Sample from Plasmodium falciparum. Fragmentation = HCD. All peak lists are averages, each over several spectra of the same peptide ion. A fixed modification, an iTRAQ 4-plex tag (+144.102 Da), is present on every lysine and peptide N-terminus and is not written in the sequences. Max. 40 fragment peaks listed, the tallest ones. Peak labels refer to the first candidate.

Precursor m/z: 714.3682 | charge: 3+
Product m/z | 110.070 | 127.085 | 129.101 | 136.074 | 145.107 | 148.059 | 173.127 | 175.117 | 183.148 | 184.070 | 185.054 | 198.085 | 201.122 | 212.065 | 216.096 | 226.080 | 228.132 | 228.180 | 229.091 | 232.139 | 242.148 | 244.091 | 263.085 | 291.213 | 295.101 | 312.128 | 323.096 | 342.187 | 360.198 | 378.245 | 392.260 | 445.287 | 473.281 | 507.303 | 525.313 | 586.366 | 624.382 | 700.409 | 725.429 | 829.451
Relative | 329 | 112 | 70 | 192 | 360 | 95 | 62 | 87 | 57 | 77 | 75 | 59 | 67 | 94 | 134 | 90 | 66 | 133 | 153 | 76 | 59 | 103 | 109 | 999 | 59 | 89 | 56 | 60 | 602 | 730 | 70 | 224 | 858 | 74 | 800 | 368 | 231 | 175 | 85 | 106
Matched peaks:
291.213  y1 +K
378.245  y2 +S
525.313  y3 +F
624.382  y4 +V
725.429  y5 +T
232.139  b1 +S
360.198  b2 +Q
473.281  b3 +I
586.366  b4 +I
700.409  b5 +N
829.451  b6 +E
507.303  y3-H2O
342.187  b2-H2O
445.287  a3
173.127  internal-TV-CO
198.085  internal-NT-H2O
201.122  internal-TV
216.096  internal-NT
226.080  internal-NE-H2O
228.132  internal-IN
229.091  internal-NN
242.148  internal-QI
244.091  internal-NE
145.107  intact tag
Possible identities:
* SQIINENNMNNTVFSK	0.99
Elemental formula: C85[13C]6H149N25[15N]2O30S
Theoretical neutral mass: 2140.0826 Da
Intensity explained: 79%
Residues the ladder does not order: N7-N11